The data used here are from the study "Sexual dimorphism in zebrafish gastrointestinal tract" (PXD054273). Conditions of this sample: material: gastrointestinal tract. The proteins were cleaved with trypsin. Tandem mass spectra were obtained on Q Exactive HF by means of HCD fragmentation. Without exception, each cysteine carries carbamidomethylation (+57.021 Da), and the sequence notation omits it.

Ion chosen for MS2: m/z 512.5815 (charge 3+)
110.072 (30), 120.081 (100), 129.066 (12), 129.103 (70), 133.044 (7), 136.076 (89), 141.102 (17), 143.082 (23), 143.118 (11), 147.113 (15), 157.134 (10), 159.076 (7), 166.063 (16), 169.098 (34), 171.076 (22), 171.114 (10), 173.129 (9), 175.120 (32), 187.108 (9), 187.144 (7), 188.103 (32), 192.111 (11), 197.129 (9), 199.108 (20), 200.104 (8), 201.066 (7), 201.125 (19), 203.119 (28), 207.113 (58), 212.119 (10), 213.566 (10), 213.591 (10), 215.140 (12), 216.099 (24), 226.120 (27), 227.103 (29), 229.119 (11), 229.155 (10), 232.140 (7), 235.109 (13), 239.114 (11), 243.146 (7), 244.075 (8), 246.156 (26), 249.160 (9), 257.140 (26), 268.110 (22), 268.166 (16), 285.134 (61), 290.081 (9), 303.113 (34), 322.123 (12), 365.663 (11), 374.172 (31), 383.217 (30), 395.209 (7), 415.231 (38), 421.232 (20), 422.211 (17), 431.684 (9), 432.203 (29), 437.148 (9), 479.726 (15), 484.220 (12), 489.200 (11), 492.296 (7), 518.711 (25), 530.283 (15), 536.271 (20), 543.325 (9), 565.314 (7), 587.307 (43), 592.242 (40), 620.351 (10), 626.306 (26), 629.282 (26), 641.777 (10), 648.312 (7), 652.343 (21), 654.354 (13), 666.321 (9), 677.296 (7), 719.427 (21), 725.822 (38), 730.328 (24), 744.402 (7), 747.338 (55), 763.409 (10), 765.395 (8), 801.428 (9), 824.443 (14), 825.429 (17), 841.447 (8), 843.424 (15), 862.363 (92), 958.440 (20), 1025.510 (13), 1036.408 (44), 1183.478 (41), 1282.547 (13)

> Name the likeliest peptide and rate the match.
#1 FHPEFDGYKPGNK | confident, 99%

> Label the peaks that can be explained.
mz,ion
110.072,immonium H
120.081,immonium F
129.103,y1-H2O
136.076,immonium Y
147.113,y1
243.146,y2-H2O
257.140,a2
285.134,b2
374.172,int(PEF)
415.231,y4
489.200,int(PEFD)
543.325,y5
626.306,y11(2+)
629.282,b11-H2O(2+)
763.409,y7
1025.510,y9

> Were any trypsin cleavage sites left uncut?
No missed sites.

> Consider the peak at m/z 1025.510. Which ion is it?
Ion: y9. m/z: 1025.510. Corresponds to the last 9 residues (FDGYKPGNK), charge 1+.

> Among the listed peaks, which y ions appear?
y1, y4, y5, y7, y9 and y11.

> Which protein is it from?
Protein-glucosylgalactosylhydroxylysine glucosidase (pgghg, A0JMP0), residues 442 to 454.